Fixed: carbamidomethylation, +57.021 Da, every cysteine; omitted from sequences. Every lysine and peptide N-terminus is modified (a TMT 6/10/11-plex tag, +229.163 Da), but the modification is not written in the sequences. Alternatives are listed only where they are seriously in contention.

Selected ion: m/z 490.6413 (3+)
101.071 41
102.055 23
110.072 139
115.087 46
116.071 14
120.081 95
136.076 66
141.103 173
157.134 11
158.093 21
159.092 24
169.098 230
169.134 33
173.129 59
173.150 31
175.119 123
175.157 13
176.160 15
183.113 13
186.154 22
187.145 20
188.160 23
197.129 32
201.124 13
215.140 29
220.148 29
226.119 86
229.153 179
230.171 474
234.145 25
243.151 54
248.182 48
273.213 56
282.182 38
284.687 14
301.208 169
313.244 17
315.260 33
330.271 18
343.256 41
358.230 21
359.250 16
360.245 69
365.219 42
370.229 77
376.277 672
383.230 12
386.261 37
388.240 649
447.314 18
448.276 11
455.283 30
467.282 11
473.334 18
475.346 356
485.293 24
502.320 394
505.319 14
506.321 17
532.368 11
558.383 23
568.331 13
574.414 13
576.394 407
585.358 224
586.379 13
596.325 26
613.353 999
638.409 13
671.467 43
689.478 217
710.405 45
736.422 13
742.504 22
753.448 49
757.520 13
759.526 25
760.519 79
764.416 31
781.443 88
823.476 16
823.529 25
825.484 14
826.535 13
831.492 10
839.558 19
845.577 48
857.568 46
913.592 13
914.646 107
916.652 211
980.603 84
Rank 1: ASPQPALTVK, probability 99%
PTMs: only the fixed ones
Formula: C61[13C]8H118N14[15N]2O18
Precursor mass error: +0.1 ppm
Intensity explained: 70%
Backbone bonds with an ion: 9 of 9
Protein: Uncharacterized protein C19orf47 (C19orf47, Q8N9M1)
Neutral mass: 1468.902 Da
Assigned peaks: 376.277 = y1, 475.346 = y2, 576.394 = y3, 689.478 = y4, 760.519 = y5, 857.568 = y6, 585.358 = y9(2+), 301.208 = b1, 388.240 = b2, 485.293 = b3, 613.353 = b4, 710.405 = b5, 781.443 = b6, 359.250 = y1-NH3, 558.383 = y3-H2O, 671.467 = y4-H2O, 742.504 = y5-H2O, 839.558 = y6-H2O, 370.229 = b2-H2O, 467.282 = b3-H2O, 596.325 = b4-NH3, 764.416 = b6-NH3, 273.213 = a1, 360.245 = a2, 753.448 = a6, 141.103 = int. PA-CO, 169.098 = int. PA, 173.129 = int. TV-CO, 183.113 = int. TV-H2O, 187.145 = int. LT-CO, 197.129 = int. LT-H2O, 201.124 = int. TV, 215.140 = int. LT, 226.119 = int. PQ, 282.182 = int. PAL, 383.230 = int. PALT, 101.071 = Imm-Q, 230.171 = tag ion

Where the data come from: Sample organism: Homo sapiens. Experimental condition: strain: iPSC line with NKX2-1 GFP and SFTPC tdTomato reporters; material: iPSC-derived alveolar epithelial type 2 cells; genotype: doxycycline-inducible KRAS G12D in AAVS1; extract: whole proteome; tmt mix: doxycycline vs vehicle. Cleaved with trypsin. The mass spectrometer was Q Exactive HF-X. Note that fragments of known charge are reported as if singly charged.